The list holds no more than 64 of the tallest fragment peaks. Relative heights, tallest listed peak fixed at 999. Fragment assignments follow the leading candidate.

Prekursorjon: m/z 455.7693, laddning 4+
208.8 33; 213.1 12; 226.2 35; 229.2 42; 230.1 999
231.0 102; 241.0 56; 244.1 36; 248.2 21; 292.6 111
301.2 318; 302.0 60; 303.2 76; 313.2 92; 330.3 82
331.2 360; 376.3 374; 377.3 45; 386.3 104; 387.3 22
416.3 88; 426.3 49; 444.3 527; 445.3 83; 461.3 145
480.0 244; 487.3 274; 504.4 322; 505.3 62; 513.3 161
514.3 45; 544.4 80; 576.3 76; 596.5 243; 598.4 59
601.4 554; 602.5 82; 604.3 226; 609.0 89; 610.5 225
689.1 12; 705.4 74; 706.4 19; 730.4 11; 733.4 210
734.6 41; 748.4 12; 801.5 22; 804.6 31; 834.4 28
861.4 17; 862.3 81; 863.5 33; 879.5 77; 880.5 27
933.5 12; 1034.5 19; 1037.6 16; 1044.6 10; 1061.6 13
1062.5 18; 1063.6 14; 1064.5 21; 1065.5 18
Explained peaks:
| m/z | ion |
|---|---|
| 376.3 | y1 +K[+229.1629] |
| 504.4 | y2 +Q |
| 601.4 | y3 +P |
| 301.2 | y3²⁺ |
| 480.0 | y4²⁺ +K[+229.1629] |
| 544.4 | y5²⁺ +E |
| 609.0 | y6²⁺ +E |
| 331.2 | b1 +[+229.1629]-T |
| 444.3 | b2 +L |
| 604.3 | b3 +C[+57.0215] |
| 733.4 | b4 +E |
| 862.3 | b5 +E |
| 610.5 | b6²⁺ +K[+229.1629] |
| 487.3 | y2-NH3 |
| 426.3 | b2-H2O |
| 303.2 | a1 |
| 416.3 | a2 |
| 576.3 | a3 |
| 377.3 | y1 iso1 |
| 445.3 | b2 iso1 |
| 505.3 | y2 iso1 |
| 602.5 | y3 iso1 |
| 734.6 | b4 iso1 |
| 863.5 | b5 iso1 |
Top hit: [+229.1629]-TLC[+57.0215]EEK[+229.1629]PQK[+229.1629]
Posterior probability: 99%
Other contenders: nothing close
Mods: a TMT 6/10/11-plex tag on the N-terminus, carbamidomethylation on C3, a TMT 6/10/11-plex tag on K6 and a TMT 6/10/11-plex tag on K9
Formula: C71[13C]12H141N16[15N]3O23S
Calculated monoisotopic mass: 1819.0482 Da
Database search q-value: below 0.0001
Protein: Ly6/PLAUR domain-containing protein 8 (Lypd8, Q9D7S0)
Position in protein: 130-138
Species: Mus musculus
Order not shown by the fragments: none

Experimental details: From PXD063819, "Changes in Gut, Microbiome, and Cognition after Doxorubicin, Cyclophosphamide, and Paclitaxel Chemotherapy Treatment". Source organism: Mus musculus. The proteins underwent trypsin digestion. MS/MS acquired on Orbitrap Eclipse. MS2 resolution: low (0.5 m/z tolerance).